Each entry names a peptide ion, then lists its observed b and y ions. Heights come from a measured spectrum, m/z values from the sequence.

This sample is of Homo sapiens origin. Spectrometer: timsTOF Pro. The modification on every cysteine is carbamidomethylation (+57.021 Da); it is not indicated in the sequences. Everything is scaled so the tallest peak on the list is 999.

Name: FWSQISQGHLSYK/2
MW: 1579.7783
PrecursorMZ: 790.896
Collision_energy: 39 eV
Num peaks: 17
310.176 884 y(2)
334.155 999 b(2)
397.208 893 y(3)
421.187 96 b(3)
510.292 423 y(4)
549.246 413 b(4)
647.351 413 y(5)
662.330 989 b(5)
704.373 855 y(6)
832.431 807 y(7)
877.420 653 b(7)
919.463 874 y(8)
1032.547 701 y(9)
1160.606 557 y(10)
1184.585 471 b(10)
1247.638 701 y(11)
1434.680 682 b(12)

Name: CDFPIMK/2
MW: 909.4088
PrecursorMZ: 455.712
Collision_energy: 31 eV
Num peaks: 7
276.065 639 b(2)
278.153 999 y(2)
423.133 740 b(3)
488.290 639 y(4)
520.186 410 b(4)
635.359 359 y(5)
750.385 309 y(6)

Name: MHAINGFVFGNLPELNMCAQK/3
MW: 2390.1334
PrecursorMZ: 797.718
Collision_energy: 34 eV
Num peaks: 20
319.143 572 y(5)(2+)
537.763 999 b(10)(2+)
545.755 722 y(9)(2+)
567.271 591 b(5)
594.785 151 b(11)(2+)
602.297 748 y(10)(2+)
624.292 390 b(6)
637.280 377 y(5)
651.327 899 b(12)(2+)
751.323 320 y(6)
771.361 534 b(7)
864.407 591 y(7)
870.429 578 b(8)
993.449 565 y(8)
1017.497 270 b(9)
1026.506 471 y(18)(2+)
1074.519 232 b(10)
1090.502 559 y(9)
1188.562 352 b(11)
1317.629 415 y(11)

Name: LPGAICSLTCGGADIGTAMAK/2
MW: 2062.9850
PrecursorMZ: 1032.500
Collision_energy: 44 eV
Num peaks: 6
452.287 581 b(5)
612.317 729 b(6)
699.349 999 b(7)
913.481 852 b(9)
991.488 270 y(11)
1151.518 336 y(12)

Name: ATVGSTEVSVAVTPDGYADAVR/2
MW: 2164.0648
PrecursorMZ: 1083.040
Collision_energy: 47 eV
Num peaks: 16
460.251 447 y(4)
517.262 296 b(6)
531.289 714 y(5)
646.304 112 b(7)
745.373 441 b(8)
751.373 497 y(7)
832.405 502 b(9)
931.473 162 b(10)
963.453 396 y(9)
1002.510 999 b(11)
1064.501 402 y(10)
1101.579 368 b(12)
1163.569 508 y(11)
1234.606 391 y(12)
1333.675 179 y(13)
1420.707 268 y(14)

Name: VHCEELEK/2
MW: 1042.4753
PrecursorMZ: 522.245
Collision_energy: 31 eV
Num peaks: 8
397.165 999 b(3)
518.282 422 y(4)
526.208 321 b(4)
647.325 120 y(5)
655.250 171 b(5)
768.334 407 b(6)
807.355 311 y(6)
944.414 336 y(7)

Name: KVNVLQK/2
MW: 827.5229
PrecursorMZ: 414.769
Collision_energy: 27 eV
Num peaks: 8
275.171 999 y(2)
388.255 660 y(3)
441.282 850 b(4)
487.324 503 y(4)
554.366 421 b(5)
601.367 751 y(5)
682.425 949 b(6)
700.435 719 y(6)

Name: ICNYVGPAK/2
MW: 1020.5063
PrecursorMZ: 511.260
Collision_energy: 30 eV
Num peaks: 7
315.203 999 y(3)
372.224 824 y(4)
388.165 793 b(3)
471.293 642 y(5)
634.356 531 y(6)
748.399 325 y(7)
908.429 896 y(8)

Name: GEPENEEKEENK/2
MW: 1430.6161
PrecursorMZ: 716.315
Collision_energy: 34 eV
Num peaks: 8
261.156 703 y(2)
519.241 349 y(4)
647.336 215 y(5)
776.378 306 y(6)
785.295 328 b(7)
1019.464 999 y(8)
1042.432 435 b(9)
1245.559 693 y(10)

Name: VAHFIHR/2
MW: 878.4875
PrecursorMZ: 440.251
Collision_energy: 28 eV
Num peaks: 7
308.172 188 b(3)
312.178 98 y(2)
425.262 235 y(3)
455.240 133 b(4)
572.330 999 y(4)
709.389 119 y(5)
780.426 197 y(6)